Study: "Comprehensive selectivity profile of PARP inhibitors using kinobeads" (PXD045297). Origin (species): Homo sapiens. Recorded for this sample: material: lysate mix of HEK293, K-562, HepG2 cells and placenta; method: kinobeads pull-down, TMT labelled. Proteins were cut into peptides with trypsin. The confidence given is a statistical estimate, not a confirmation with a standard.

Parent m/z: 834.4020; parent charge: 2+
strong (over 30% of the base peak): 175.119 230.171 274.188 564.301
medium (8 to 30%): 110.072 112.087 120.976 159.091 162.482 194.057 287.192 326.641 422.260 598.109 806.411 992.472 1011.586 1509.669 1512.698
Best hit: (tmt)-GYNQNGEWSEVR
Reliability: very high, 99%
Modified residues: a TMT 6/10/11-plex tag on the N-terminus
Molecular formula: C69[13C]4H107N20[15N]O24
Theoretical neutral mass: 1666.7902 Da
Error: -0.5 ppm
Share of listed intensity explained: 71%
Taxon: Homo sapiens
Interpreted peaks:
112.087 → immonium R-NH3
159.091 → immonium W
175.119 → y1
230.171 → whole tag
274.188 → y2
287.192 → b1
422.260 → a2
564.301 → b3
806.411 → b5
992.472 → b7